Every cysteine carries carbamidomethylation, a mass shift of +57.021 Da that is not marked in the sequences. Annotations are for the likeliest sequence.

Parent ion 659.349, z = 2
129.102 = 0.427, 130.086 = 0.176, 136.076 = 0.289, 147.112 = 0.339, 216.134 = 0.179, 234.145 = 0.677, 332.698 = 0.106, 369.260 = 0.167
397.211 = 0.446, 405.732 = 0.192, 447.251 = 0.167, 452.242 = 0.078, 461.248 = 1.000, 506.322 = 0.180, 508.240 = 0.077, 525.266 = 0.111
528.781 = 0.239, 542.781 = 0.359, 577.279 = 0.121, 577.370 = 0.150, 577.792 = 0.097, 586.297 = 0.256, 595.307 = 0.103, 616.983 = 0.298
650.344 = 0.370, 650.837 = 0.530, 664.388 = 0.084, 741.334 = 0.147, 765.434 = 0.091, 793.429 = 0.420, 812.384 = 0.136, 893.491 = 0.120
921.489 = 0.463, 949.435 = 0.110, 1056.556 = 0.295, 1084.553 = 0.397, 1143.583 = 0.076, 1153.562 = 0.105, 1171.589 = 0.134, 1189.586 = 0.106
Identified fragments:
* 147.11 = y1
* 234.15 = y2
* 397.21 = y3
* 525.27 = y4
* 741.33 = y6
* 812.38 = y7
* 949.44 = y8
* 369.26 = b3
* 506.32 = b4
* 664.39 = b6
* 332.70 = b6++
* 793.43 = b7
* 921.49 = b8
* 461.25 = b8++
* 1084.55 = b9
* 542.78 = b9++
* 1171.59 = b10
* 586.30 = b10++
* 129.10 = y1-H2O
* 130.09 = y1-NH3
* 216.13 = y2-H2O
* 508.24 = y4-NH3
* 1143.58 = y10-H2O
* 452.24 = b8-H2O++
* 1153.56 = b10-H2O
* 765.43 = a7
* 893.49 = a8
* 1056.56 = a9
* 650.34 = precursor-H2O++
* 650.84 = precursor-NH3++
* 136.08 = Y immonium
Likeliest peptide: RLVHASEQYSK
Match confidence: confident, 99%
Modified residues: none | Theoretical neutral mass: 1316.6837 Da | Cleavages seen: 8 of 10 | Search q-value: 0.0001 | Protein's organism: Homo sapiens | Measured neutral mass: 1316.683 Da | Residues the ladder does not order: R1-V3

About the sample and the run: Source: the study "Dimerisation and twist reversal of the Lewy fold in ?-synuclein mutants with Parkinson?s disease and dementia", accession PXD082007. The sample was sourced from Homo sapiens. Recorded for this sample: material: brain; extract: sarkosyl-insoluble fraction; method: label-free LC-MS/MS, Q Exactive Plus. Enzyme used for proteolysis: trypsin. Fragmentation | HCD.